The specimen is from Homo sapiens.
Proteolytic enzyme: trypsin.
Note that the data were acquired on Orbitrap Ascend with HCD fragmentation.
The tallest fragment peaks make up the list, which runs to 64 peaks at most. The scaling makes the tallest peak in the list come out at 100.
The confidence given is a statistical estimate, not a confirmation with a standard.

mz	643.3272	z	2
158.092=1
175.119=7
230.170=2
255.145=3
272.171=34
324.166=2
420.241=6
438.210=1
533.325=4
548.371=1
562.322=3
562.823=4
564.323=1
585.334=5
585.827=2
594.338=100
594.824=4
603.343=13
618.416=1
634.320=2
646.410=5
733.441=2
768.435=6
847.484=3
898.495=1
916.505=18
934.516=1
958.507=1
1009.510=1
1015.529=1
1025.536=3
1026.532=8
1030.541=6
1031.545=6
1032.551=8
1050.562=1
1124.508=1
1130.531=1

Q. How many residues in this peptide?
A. Its length is 8 residues.

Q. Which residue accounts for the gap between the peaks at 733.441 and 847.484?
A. Subtraction gives 114.043, which matches the residue mass of asparagine (N) (114.043).

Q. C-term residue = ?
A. R = arginine.

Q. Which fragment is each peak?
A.
y1-NH3 158.092
y1 175.119
y2-NH3 255.145
y2 272.171
b1 420.241
b2 533.325
precursor-H3PO4²⁺ 594.338
a3 618.416
precursor-H2O²⁺ 634.320
b3 646.410
b4 733.441
y7-H3PO4 768.435
b5 847.484
b6-H3PO4 916.505

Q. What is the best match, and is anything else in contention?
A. {"[TMTpro]-DLISNS[Phospho]PR": "almost certain"}

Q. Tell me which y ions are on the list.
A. y1 and y2.

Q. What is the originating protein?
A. DNA-directed RNA polymerase II subunit RPB3 (POLR2C, P19387), residues 119 to 126.